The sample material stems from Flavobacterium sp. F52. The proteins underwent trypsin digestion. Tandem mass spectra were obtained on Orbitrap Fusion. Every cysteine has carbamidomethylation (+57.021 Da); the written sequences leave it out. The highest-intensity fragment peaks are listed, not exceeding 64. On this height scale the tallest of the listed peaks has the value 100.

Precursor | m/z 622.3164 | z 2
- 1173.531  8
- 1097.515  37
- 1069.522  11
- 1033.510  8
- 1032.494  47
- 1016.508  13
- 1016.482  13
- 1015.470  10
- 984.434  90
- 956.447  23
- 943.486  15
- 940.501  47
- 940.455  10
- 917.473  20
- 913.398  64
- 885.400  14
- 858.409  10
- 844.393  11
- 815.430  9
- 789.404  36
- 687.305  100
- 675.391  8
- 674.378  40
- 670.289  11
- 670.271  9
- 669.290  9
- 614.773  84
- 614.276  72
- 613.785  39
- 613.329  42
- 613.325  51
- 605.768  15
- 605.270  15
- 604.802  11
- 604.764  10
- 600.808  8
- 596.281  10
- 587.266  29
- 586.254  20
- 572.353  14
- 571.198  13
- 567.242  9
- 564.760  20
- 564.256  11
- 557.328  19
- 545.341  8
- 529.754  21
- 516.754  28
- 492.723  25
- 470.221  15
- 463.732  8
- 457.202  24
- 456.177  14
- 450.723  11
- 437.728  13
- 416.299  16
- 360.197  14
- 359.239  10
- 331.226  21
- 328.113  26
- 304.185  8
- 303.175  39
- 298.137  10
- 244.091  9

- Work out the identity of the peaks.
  {"687.305": "b6", "984.434": "b9", "913.398": "b8", "1097.515": "b10", "492.723": "b9 2+", "457.202": "b8 2+", "586.254": "b5", "557.328": "y5", "885.400": "a8", "1069.522": "a10", "298.137": "internal-PEA", "669.290": "b6-H2O", "670.271": "b6-NH3"}

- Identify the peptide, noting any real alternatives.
  ANRDETPEAIK (confidence 99%)

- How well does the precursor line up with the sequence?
  Referenced to the computed m/z of 622.3175, the error is -1.8 ppm.